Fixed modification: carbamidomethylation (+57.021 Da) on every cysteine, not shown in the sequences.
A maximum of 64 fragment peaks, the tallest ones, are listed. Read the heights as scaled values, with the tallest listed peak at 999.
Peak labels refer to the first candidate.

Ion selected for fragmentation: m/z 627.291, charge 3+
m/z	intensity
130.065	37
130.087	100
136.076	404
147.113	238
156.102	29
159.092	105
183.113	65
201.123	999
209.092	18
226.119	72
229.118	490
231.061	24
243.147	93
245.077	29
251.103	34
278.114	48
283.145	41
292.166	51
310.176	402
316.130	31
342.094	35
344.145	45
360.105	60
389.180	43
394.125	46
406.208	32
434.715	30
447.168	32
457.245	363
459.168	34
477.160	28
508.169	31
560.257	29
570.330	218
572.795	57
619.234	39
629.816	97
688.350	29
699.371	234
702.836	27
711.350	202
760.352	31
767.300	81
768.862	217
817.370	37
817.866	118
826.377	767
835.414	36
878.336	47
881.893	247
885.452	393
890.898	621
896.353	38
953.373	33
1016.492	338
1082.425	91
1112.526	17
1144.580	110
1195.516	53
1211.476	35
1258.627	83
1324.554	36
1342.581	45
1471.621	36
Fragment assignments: y1 at 147.11; y2 at 310.18; y3 at 457.25; y4 at 570.33; y5 at 699.37; y6 at 885.45; y7 at 1016.49; y8 at 1144.58; y8^2+ at 572.80; y9 at 1258.63; y9^2+ at 629.82; y10^2+ at 711.35; y11^2+ at 768.86; y12^2+ at 826.38; y13^2+ at 890.90; b2 at 229.12; b3 at 344.15; b4 at 459.17; y1-17 at 130.09; y2-18 at 292.17; y6-17^2+ at 434.72; y10-17^2+ at 702.84; y11-17^2+ at 760.35; y12-18^2+ at 817.37; y12-17^2+ at 817.87; y13-18^2+ at 881.89; a2 at 201.12; DD internal at 231.06; NK internal at 243.15; ED internal at 245.08; YN internal at 278.11; WE internal at 316.13; EDD-18 internal at 342.09; EDD internal at 360.11; DDY internal at 394.13; YNK internal at 406.21; MWE internal at 447.17; DDYN internal at 508.17; MWEI internal at 560.26; imm Y at 136.08; imm W at 159.09
Peptide call: VEDDYNKMWEIFYK, confident
Chemical formula: C88H122N18O26S; Calculated monoisotopic mass: 1878.8498 Da; Intensity explained: 88%; Precursor neutral mass: 1878.851 Da; Residues the ladder does not order: none

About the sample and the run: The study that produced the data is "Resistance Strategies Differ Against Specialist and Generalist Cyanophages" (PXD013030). Experimental condition: organism: Synechococcus; treatment: cyanophage infection. The protein sample was treated with trypsin for digestion. These are HCD spectra acquired on Q Exactive.